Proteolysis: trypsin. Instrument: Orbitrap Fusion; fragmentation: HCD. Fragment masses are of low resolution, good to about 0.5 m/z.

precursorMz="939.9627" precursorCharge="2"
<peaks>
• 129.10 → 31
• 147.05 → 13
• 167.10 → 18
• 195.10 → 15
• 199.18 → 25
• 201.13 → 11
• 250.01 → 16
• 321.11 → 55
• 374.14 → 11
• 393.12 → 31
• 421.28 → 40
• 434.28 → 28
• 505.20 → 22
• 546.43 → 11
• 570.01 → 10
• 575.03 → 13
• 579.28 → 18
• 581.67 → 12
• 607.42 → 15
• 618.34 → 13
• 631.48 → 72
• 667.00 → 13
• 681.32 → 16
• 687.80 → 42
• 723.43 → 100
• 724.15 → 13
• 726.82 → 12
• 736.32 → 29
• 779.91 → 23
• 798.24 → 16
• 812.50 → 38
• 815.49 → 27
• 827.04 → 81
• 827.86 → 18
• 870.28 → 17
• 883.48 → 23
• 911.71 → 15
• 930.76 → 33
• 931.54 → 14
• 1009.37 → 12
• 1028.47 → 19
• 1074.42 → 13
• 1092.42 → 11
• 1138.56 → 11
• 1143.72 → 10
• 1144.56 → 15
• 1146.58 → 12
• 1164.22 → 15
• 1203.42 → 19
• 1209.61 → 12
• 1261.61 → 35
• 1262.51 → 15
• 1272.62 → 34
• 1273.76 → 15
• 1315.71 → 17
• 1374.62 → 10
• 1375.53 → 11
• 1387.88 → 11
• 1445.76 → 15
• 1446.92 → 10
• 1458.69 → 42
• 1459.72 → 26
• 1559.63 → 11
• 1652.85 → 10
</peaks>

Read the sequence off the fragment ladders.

Precursor m/z 939.9627 at 2+ works out to 1877.911 Da neutral mass.

Reading the y ions from the C-terminus, with water plus a proton (19.018) as the start:
y1 147.05: +128.03 = K/Q
y2 250.01: +102.96 = C
y3 321.11: +71.10 = A
y4 434.28: +113.17 = L/I
y6 618.34: +184.06 = perhaps A + L/I, or P + S (order unknown)
y ion 1028.47: +410.13 = a gap, not read here
y ion 1143.72: +115.25 = D
y ion 1272.62: +128.90 = E
y ion 1458.69: +186.07 = W
y ion 1652.85: +194.16 = perhaps G + H, or P + P (order unknown)
Beyond the last y ion, up to the whole peptide (MH+): 226.07 = perhaps E + P, or L/I + L/I (order unknown)

The b-ion series, read from the N-terminus, with a start of 1.007 (one proton):
b ion 421.28: +420.27 = a gap, not read here
b ion 607.42: +186.14 = W
b ion 736.32: +128.90 = E
b ion 1009.37: +273.05 = perhaps S + W (order unknown)
b ion 1146.58: +137.21 = H
b ion 1261.61: +115.03 = D
b ion 1374.62: +113.01 = L/I
b ion 1445.76: +71.14 = A

b 1009.37 plus y 1028.47 differs from the neutral mass plus two protons by 157.91 = perhaps A + S, or G + T (order unknown)

What the steps support is <gap 226.07><gap 194.16>WED<gap 157.91>HDLALAC(K/Q); they leave the rest open. Any L could be I.

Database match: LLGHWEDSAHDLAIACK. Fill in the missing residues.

226.07: LL, 226.168 by calculation
194.16: GH, 194.080 by calculation
157.91: SA, 158.069 by calculation
Its calculated mass is 1877.909 Da, and the precursor gives 1877.911.

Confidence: 99%
Ions assigned:
y(1)-H2O	129.10
y(1)	147.05
a(2)	199.18
y(2)	250.01
y(3)	321.11
b(4)	421.28
y(4)	434.28
y(5) or b(9)^2+	505.20
a(5)	579.28
b(5)	607.42
y(6)	618.34
b(11)^2+	631.48
b(12)^2+	687.80
b(13)^2+	723.43
b(6)	736.32
b(14)^2+	779.91
b(15)^2+	815.49
y(15)^2+	827.04
y(16)^2+	883.48
precursor-H2O^2+	930.76
b(9)	1009.37
y(10)	1028.47
y(11)	1143.72
b(10)	1146.58
b(11)	1261.61
b(11) iso1	1262.51
y(12)	1272.62
y(12) iso1	1273.76
b(12)	1374.62
b(12) iso1	1375.53
b(13)	1445.76
b(13) iso1	1446.92
y(13)	1458.69
y(13) iso1	1459.72
y(15)	1652.85